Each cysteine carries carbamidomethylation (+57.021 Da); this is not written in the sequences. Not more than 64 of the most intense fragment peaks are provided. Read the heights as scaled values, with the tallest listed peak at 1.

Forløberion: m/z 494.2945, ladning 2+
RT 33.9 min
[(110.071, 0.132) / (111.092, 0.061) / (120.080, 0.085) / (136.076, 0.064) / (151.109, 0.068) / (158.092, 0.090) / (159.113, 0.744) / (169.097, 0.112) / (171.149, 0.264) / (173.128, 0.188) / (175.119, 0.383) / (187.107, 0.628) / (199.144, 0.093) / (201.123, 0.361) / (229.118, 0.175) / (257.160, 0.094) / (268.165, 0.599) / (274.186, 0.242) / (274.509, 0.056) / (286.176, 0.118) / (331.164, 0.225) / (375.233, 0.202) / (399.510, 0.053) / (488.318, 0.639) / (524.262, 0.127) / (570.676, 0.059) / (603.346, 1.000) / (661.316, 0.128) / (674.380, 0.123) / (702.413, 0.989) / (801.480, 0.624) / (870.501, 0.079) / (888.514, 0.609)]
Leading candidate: VSEALISIR
Estimated confidence: 99%
Formula: C43H78N12O14
Matched intensity: 49%
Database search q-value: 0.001
Protein: Multidrug resistance-associated protein 4 (LOC106586269, A0A1S3PMF3)
Taxon: Salmo salar
Peak labels: 175.12: y(1) +R, 375.23: y(3) +SI, 488.32: y(4) +I, 801.48: y(7) +EAL, 888.51: y(8) +S, 187.11: b(2) +VS, 158.09: y(1)-NH3, 870.50: y(8)-H2O, 169.10: b(2)-H2O, 159.11: a(2), 173.13: internal IS-CO, 201.12: internal IS

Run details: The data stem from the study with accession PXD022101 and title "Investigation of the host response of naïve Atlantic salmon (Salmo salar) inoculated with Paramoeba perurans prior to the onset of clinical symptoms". Sample species: Salmo salar. Naive Atlantic salmon were challenged with the amoeba Paramoeba perurans, the cause of amoebic gill disease, and gill and serum were sampled from unchallenged controls and at 2, 3, 4, 7, 9, 11 and 14 days post-inoculation (four fish per timepoint). Label-free proteomics compared each timepoint with naive controls to characterise the early host immune response. This deposit holds serum runs only. Protease for the digest: trypsin. Mass spectrometer: Q Exactive. Fragmentation method: HCD.